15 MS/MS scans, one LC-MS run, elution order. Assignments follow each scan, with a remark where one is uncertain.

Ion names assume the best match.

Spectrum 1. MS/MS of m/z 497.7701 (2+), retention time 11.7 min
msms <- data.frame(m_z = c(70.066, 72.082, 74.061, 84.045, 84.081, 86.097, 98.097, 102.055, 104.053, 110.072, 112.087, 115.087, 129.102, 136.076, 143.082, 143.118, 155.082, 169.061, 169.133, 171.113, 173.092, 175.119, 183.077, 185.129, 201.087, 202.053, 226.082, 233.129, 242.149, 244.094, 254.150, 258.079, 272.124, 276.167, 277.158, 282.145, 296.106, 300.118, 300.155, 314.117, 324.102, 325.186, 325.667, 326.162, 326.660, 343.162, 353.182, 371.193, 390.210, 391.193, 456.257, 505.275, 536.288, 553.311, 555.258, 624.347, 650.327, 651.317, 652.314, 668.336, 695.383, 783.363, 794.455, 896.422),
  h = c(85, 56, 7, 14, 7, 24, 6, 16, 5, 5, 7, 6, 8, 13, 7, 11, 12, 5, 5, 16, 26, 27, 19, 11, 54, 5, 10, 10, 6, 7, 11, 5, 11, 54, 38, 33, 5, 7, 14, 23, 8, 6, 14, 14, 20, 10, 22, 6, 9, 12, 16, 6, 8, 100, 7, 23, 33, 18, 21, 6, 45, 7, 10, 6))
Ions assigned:
553.31: y5
70.07: Imm-P
72.08: Imm-V
201.09: b2
695.38: y7
277.16: y5++
282.15: b3-H2O
175.12: y1
173.09: a2
624.35: y6
353.18: b4-H2O
183.08: b2-H2O
456.26: y4
171.11: internal AV
102.06: a1
300.16: b3
84.05: Imm-E-H2O
143.12: internal AV-CO
794.46: y8
536.29: y5-NH3
143.08: internal AA
112.09: Imm-R-NH3
371.19: b4
242.15: internal AVA
115.09: internal AA-CO
Possible sequences:
  EAVAAPPSPR | almost certain, 99%
Intensity explained: 60%; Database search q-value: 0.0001; Protein's organism: Myxococcus xanthus; Order taken from the database: E1-A2, P7-P9

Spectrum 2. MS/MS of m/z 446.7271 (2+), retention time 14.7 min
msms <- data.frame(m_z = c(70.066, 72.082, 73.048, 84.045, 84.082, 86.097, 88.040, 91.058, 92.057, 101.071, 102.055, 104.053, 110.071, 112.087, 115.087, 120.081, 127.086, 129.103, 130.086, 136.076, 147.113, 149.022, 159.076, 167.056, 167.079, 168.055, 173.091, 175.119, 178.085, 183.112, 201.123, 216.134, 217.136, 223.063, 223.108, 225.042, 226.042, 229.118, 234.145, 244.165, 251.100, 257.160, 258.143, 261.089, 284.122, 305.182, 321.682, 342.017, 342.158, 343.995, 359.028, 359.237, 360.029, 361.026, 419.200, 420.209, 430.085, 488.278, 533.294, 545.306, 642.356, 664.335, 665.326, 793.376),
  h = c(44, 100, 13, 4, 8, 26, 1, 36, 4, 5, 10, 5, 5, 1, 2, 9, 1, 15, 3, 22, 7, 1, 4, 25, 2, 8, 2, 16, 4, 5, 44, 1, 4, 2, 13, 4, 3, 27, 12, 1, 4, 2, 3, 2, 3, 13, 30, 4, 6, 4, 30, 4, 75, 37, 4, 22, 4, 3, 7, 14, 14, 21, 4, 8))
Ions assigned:
70.07: Imm-P
321.68: y6++
86.10: Imm-L/I
136.08: Imm-Y
175.12: y1
642.36: y6
545.31: y5
223.11: a2
102.06: Imm-E
251.10: b2
359.24: y3
84.05: Imm-E-H2O
488.28: y4
284.12: internal PGE
112.09: Imm-R-NH3
Possible sequences:
  YSPGELAR | highly likely, 90%
Intensity explained: 25%; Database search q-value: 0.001; Protein's organism: Myxococcus xanthus; Order taken from the database: Y1-S2, L6-A7

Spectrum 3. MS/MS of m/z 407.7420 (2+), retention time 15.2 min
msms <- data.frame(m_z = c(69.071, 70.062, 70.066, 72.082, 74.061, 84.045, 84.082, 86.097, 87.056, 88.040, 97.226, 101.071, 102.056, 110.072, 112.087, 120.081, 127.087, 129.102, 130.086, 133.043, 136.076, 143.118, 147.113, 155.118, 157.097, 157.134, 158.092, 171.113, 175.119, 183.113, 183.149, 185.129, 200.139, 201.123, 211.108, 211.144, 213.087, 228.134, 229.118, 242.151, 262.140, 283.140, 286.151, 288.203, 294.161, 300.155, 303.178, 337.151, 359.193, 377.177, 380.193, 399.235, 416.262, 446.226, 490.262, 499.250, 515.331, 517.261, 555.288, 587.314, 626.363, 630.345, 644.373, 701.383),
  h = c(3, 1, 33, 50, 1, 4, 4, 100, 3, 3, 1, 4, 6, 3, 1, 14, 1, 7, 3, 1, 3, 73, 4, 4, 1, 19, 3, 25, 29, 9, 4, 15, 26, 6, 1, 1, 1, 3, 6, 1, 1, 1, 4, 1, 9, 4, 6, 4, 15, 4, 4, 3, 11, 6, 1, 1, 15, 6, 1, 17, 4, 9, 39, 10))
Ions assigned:
86.10: Imm-L/I
143.12: a2
72.08: Imm-V
644.37: y5
175.12: y1
171.11: b2
515.33: y4
416.26: y3
102.06: Imm-E
201.12: internal VE-CO
303.18: y2
229.12: internal VE
84.05: Imm-E-H2O
300.16: b3
626.36: y5-H2O
286.15: y2-NH3
101.07: Imm-Q
158.09: y1-NH3
112.09: Imm-R-NH3
242.15: internal LQ
211.11: internal VE-H2O
Possible sequences:
  AVEVLQR | highly likely, 90%
Intensity explained: 60%; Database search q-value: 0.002; Protein's organism: Myxococcus xanthus; Order taken from the database: A1-V2
Probably mixed in: IALASPDK, 2+, precursor 407.74. Ions: y1 147.11, b2 185.13, y2 262.14, y3 359.19, y4 446.23, y5 517.26, y6 630.35, y7 701.38

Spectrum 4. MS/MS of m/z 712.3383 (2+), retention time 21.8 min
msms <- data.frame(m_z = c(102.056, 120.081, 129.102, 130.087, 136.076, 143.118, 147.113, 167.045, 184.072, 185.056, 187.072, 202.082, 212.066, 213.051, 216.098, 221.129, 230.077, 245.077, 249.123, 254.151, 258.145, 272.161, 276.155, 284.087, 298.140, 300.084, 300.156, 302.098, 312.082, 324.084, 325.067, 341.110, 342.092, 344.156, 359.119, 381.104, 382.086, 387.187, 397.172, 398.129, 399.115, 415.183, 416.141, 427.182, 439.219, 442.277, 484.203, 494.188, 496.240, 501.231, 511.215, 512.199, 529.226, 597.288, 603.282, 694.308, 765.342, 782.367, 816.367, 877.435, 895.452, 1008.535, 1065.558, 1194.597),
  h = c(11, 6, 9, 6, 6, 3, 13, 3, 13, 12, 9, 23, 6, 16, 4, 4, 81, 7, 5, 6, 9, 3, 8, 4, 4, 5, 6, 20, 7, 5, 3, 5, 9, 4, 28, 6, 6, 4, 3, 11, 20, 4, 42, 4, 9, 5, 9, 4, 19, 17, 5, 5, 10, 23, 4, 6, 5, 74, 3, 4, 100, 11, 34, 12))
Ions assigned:
895.45: y8
230.08: b2
782.37: y7
416.14: b4
1065.56: y10
359.12: b3
597.29: y5
202.08: a2
399.12: b4-NH3
302.10: internal DEG
496.24: y4
501.23: a5
213.05: b2-NH3
147.11: y1
1194.60: y11
1008.54: y9
102.06: Imm-E
398.13: b4-H2O
529.23: b5
439.22: y3
187.07: internal EG
129.10: y1-H2O
342.09: b3-NH3
258.15: y2-H2O
276.16: y2
245.08: internal DE
136.08: Imm-Y
212.07: b2-H2O
694.31: y6-NH3
130.09: y1-NH3
300.16: internal EGI
341.11: b3-H2O
765.34: y7-NH3
512.20: b5-NH3
511.22: b5-H2O
216.10: internal NT
877.44: y8-H2O
284.09: internal DEG-H2O
415.18: internal DEGI
344.16: internal ANTG
Possible sequences:
  NDEGIIANTGYEK | almost certain, 99%
Intensity explained: 84%; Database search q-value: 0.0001; Protein's organism: Myxococcus xanthus; Order taken from the database: N1-D2, A7-N8

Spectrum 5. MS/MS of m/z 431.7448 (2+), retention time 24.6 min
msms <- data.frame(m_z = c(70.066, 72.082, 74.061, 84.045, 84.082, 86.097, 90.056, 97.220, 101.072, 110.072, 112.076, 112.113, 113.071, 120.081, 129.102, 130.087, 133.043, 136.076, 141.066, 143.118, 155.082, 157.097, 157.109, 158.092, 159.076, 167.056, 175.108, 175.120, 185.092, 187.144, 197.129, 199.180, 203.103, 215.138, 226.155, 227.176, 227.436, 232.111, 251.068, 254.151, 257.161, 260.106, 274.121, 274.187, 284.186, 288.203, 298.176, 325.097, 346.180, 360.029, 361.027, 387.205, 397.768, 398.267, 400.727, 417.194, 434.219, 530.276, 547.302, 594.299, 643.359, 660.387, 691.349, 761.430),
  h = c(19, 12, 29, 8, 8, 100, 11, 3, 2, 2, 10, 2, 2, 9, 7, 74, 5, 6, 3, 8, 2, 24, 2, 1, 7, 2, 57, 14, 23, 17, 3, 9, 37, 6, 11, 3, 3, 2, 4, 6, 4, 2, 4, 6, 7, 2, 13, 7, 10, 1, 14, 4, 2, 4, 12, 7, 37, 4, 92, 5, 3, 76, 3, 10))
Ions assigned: no assignments
Possible sequences: no confident match

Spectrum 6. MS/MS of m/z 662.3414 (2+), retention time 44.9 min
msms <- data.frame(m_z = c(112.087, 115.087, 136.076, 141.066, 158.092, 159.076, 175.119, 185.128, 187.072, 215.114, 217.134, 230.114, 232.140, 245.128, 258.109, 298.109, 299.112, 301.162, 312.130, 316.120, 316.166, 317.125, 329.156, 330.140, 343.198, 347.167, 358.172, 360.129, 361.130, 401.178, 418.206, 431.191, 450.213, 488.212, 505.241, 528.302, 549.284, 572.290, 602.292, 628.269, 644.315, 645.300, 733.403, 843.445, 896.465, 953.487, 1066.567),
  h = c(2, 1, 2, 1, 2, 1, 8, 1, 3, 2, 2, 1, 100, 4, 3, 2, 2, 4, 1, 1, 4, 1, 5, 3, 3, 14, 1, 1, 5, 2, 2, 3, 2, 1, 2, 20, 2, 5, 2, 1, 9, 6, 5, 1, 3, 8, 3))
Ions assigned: no assignments
Possible sequences: no reliable match

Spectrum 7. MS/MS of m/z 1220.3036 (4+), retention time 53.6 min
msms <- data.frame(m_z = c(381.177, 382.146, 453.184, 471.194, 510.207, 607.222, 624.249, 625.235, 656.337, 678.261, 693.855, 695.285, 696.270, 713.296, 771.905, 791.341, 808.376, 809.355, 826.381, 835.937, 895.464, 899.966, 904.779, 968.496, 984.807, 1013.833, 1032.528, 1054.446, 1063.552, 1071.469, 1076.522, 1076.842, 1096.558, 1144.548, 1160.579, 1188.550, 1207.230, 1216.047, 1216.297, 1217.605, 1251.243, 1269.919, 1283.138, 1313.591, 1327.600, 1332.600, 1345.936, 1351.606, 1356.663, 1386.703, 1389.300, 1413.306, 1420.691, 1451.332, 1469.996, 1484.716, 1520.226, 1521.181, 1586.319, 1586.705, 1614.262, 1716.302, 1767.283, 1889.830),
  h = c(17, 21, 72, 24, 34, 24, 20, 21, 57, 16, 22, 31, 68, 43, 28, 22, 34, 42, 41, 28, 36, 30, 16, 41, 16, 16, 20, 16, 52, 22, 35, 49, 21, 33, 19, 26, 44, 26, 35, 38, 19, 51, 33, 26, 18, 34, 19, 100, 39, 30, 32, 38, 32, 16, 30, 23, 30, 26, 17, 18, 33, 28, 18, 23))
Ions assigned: no assignments
Possible sequences: no reliable match

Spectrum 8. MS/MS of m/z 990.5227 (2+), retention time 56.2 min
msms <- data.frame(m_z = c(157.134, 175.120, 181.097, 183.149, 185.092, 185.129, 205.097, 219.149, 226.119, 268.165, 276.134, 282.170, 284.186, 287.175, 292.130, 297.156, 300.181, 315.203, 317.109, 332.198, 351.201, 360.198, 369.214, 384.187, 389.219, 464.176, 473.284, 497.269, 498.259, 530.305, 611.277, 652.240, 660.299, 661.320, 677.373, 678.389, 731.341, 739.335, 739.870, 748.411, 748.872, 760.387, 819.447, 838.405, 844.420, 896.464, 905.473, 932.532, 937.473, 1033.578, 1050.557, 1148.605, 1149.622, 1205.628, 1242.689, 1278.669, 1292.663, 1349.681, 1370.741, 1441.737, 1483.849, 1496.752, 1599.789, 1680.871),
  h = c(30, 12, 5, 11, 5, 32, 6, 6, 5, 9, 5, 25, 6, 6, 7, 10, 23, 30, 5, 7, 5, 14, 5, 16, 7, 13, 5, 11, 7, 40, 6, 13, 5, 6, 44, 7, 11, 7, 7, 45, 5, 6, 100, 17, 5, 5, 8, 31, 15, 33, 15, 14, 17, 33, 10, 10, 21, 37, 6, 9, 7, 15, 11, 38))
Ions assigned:
1149.62: y10
838.41: y7
1050.56: y9
937.47: y8
175.12: y1
1599.79: y14
1278.67: y11
1441.74: y12
268.17: b3
905.47: y16++
739.34: y6
611.28: y5
896.46: y16-H2O++
Possible sequences:
  GIPLGTYEVLVVQSGYER | highly likely, 90%
Intensity explained: 14%; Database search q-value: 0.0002; Protein's organism: Myxococcus xanthus; Order taken from the database: G1-I2, G5-T6, S14-E17

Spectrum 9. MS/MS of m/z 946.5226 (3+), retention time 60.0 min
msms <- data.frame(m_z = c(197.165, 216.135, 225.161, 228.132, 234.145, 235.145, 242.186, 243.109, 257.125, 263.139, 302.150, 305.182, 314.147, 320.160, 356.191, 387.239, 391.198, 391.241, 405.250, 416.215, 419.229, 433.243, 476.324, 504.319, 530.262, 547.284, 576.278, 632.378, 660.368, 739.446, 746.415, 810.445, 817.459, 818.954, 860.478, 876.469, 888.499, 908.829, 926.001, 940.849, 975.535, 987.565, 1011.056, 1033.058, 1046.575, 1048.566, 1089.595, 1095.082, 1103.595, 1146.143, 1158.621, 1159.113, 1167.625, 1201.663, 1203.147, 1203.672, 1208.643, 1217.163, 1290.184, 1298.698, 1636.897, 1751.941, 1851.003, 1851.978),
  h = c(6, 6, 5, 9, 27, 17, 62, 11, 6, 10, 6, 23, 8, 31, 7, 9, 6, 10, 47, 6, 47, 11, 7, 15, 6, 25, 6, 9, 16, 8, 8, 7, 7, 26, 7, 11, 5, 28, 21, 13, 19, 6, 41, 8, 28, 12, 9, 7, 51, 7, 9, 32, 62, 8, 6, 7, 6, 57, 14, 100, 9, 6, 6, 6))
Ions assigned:
1298.70: y24++
1167.63: y22++
242.19: b2
1217.16: y23++
1103.60: y21++
405.25: b3
1011.06: y19++
1159.11: y22-NH3++
1046.58: y20++
908.83: y25+++
234.15: y2
818.95: y15++
547.28: y5
305.18: y3
926.00: y17++
975.54: y18++
235.15: internal YV-CO
660.37: y6
504.32: b4
1290.18: y24-NH3++
940.85: parent-NH3+++
1048.57: y10
876.47: y16++
243.11: internal QN
433.24: y4
263.14: internal YV
1158.62: y22-H2O++
632.38: b5
387.24: b3-H2O
1636.90: y15
1089.60: b20++
746.42: b6
1033.06: b19++
314.15: internal QNA
1201.66: b11
356.19: internal LNQ
810.45: b14++
817.46: b7
860.48: y8
476.32: a4
1095.08: y21-NH3++
1146.14: b21++
416.22: y4-NH3
257.13: internal NAA
1851.00: y17
1751.94: y16
530.26: y5-NH3
391.20: internal YVQ
216.14: y2-H2O
987.57: b9
1208.64: y23-NH3++
888.50: b8
225.16: b2-NH3
Possible sequences:
  IKYVQNAAVVDYVRGISTSILNQASK | almost certain, 99%
Intensity explained: 87%; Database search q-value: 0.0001; Protein's organism: Myxococcus xanthus; Order taken from the database: Y12-R14, G15-I16, S17-T18, S25-K26

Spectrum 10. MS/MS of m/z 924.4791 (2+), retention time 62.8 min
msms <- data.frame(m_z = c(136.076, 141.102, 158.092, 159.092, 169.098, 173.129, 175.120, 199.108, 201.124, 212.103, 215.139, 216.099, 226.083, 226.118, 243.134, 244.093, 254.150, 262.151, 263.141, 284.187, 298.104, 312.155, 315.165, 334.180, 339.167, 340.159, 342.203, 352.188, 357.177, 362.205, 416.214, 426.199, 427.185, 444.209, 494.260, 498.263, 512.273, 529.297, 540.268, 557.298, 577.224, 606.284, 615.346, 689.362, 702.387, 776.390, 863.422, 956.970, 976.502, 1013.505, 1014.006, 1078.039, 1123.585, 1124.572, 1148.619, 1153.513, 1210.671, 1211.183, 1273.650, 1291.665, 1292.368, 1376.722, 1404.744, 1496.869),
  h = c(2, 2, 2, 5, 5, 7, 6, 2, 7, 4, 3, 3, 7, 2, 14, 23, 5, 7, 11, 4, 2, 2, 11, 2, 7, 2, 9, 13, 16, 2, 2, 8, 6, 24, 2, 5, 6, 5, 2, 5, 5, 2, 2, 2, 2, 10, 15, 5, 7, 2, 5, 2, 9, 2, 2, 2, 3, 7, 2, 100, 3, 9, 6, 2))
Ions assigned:
1291.67: y13
444.21: b4
244.09: internal NE
357.18: internal LNE
863.42: y9
243.13: internal EL
315.17: b3
776.39: y8
1123.59: y11
426.20: b4-H2O
226.08: internal NE-H2O
976.50: y10
262.15: y2
339.17: internal LNE-H2O
201.12: b2
173.13: a2
427.19: b4-NH3
1404.74: y14
175.12: y1
169.10: internal PA
557.30: b5
529.30: a5
215.14: internal EL-CO
216.10: internal SGA
540.27: b5-NH3
141.10: internal PA-CO
1273.65: y13-H2O
416.21: a4
606.28: y6
158.09: y1-NH3
Possible sequences:
  SLNELPAFLSGLSGAESR | highly likely, 90%
Intensity explained: 70%; Order taken from the database: S1-L2, P6-A7, G11-L12, S13-E16

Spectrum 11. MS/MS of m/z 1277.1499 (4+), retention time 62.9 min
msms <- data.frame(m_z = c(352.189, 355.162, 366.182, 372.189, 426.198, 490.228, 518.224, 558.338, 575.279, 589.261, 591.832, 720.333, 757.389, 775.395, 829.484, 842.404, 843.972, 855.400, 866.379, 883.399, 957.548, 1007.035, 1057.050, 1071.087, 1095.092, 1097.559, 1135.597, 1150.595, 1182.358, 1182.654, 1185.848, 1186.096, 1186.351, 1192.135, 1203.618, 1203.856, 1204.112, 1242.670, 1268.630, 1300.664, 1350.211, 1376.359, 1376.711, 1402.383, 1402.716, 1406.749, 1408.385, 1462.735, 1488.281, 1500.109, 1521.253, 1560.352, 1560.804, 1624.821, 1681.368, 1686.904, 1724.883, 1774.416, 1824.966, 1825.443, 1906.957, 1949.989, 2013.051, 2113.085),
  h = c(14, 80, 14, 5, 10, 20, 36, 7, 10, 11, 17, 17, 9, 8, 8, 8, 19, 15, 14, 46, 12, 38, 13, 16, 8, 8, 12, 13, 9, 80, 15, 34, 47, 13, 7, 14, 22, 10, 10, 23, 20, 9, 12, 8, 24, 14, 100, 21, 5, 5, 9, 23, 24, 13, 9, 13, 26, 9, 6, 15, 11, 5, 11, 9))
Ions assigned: no assignments
Possible sequences: no reliable match

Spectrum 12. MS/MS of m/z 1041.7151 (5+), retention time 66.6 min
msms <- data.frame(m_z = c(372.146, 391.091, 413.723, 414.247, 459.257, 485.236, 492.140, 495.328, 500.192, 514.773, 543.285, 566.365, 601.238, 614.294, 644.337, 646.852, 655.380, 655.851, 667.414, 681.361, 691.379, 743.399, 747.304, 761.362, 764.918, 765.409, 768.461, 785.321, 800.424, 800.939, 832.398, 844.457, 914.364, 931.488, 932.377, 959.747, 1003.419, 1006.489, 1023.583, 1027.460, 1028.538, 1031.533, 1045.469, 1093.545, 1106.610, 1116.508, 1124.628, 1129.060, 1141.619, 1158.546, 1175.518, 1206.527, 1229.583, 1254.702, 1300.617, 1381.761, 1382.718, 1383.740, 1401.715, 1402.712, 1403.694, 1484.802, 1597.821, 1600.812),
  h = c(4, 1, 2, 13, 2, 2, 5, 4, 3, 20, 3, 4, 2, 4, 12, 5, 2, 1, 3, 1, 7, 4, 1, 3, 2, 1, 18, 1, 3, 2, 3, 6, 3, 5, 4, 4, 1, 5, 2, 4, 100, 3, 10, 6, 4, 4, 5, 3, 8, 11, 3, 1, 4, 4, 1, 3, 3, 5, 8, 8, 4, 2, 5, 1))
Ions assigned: no assignments
Possible sequences: not identified

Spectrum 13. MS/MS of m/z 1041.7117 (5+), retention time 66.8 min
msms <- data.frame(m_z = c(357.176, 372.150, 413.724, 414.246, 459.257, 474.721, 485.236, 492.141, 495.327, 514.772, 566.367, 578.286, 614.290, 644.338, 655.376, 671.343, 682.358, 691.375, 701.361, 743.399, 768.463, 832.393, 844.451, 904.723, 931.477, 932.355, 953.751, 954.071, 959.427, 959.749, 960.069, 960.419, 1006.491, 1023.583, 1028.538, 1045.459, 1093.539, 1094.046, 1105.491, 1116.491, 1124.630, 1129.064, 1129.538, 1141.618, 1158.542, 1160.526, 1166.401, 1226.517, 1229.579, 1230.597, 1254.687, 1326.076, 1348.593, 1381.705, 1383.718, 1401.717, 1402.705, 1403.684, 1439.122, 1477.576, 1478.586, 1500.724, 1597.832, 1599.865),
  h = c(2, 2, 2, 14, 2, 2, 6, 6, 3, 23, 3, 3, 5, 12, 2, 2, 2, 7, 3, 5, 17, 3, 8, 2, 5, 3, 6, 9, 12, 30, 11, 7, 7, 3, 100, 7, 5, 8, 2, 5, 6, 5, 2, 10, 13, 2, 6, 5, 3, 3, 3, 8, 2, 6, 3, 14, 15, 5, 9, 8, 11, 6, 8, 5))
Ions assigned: no assignments
Possible sequences: unassigned

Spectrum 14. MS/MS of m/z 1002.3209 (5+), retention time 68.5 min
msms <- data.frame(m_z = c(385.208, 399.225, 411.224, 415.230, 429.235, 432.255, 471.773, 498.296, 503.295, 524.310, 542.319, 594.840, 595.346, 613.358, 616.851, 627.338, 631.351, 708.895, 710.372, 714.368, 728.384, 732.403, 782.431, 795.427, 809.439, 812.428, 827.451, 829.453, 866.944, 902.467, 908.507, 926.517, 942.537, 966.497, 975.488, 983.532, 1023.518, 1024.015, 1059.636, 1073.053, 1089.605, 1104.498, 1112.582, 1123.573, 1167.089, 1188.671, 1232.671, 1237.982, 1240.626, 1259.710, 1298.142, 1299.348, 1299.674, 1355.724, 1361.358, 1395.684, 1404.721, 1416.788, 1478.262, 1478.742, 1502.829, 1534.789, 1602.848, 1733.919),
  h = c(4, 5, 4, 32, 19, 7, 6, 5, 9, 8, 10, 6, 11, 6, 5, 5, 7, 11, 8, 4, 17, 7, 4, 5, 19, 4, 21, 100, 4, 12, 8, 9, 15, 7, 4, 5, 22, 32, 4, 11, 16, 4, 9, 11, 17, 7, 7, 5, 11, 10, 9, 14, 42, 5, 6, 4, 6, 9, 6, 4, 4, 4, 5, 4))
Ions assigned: no assignments
Possible sequences: unassigned

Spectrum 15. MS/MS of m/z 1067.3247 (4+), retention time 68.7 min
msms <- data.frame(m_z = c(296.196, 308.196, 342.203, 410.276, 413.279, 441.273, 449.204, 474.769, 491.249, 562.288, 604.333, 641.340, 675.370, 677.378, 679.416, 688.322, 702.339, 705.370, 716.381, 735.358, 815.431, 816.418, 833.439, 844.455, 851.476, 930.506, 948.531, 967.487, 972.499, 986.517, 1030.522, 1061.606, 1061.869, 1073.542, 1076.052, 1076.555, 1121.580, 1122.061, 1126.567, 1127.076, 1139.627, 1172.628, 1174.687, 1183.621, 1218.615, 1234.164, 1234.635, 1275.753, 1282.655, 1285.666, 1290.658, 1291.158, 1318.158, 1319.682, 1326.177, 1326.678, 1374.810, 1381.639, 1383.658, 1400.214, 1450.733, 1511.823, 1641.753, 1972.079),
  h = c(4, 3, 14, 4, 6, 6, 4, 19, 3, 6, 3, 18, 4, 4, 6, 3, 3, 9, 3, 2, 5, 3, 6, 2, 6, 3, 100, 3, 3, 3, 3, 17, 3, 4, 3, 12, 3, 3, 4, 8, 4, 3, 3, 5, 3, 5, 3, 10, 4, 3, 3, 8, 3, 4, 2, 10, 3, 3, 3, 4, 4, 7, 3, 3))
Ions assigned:
948.53: y9
474.77: y9++
641.34: y6
1061.61: y10
342.20: b3
1275.75: y12
1511.82: b15
441.27: b4
851.48: y8
833.44: b8
815.43: b8-H2O
675.37: b6
449.20: internal DVYA
410.28: internal PLAK
1282.66: b24++
1374.81: y13
930.51: b9
491.25: internal IDVY
1174.69: y11
604.33: b5
1972.08: b19
308.20: internal IPP
Possible sequences:
  IIDVYAGTPLAKPATPSYIGYNEETNLVTIIPPLPGGWPK | highly likely, 90%
Intensity explained: 58%; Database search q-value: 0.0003; Protein's organism: Myxococcus xanthus; Order taken from the database: I1-D3, G7-T8, L10-T15, P16-I19, G20-E24, T25-L27, P33-L34, P35-K40
Probably mixed in: TLATTGPIAGLAVDEASDSLFVTQQGQGLWR, 3+, precursor 1068.22. Ions: y6 716.38, y8 972.50, y9 1073.54, y11 1319.68

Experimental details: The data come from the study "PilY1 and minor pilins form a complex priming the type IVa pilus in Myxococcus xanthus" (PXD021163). organism=Myxococcus xanthus DK 1622. The sample: strain: DK1622 derivative. The protein sample was treated with trypsin for digestion. The mass spectrometer used for acquisition was Q Exactive.